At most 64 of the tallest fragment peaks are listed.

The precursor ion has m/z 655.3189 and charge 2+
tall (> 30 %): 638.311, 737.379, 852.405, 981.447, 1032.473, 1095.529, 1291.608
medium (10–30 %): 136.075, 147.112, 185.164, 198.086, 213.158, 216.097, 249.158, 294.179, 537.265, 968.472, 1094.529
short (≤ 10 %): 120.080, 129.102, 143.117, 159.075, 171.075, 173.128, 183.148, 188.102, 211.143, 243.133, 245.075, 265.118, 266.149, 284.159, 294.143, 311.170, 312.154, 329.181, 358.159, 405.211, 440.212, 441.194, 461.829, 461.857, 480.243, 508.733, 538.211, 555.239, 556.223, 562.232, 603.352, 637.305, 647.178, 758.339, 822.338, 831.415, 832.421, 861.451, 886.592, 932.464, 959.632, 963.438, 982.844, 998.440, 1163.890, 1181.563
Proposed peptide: QSLEDVTGGEFK
How sure: very strong
Modified residues: none; Elemental formula: C56H88N14O22; Order not shown by the fragments: G9-E10
Peak identities: {"120.080": "F immonium", "129.102": "y1-H2O", "147.112": "y1", "159.075": "int TG", "188.102": "a2", "198.086": "b2-H2O", "216.097": "b2", "243.133": "int LE", "245.075": "int ED", "294.179": "y2", "311.170": "b3-H2O", "312.154": "b3-NH3", "329.181": "b3", "358.159": "int LED", "405.211": "y3-H2O", "440.212": "b4-H2O", "441.194": "b4-NH3", "480.243": "y4", "537.265": "y5", "555.239": "b5-H2O", "556.223": "b5-NH3", "638.311": "y6", "737.379": "y7", "852.405": "y8", "963.438": "y9-H2O", "981.447": "y9", "998.440": "b10-H2O", "1094.529": "y10", "1181.563": "y11"}

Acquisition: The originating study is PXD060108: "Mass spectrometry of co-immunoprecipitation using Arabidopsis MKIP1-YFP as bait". The material is from Arabidopsis thaliana. The sample: strain: Col-0; extract: anti-YFP co-immunoprecipitate. Peptides were produced with trypsin as the protease. Acquired on Q Exactive. Where isotope peaks gave a fragment's charge, it was converted to its singly charged m/z.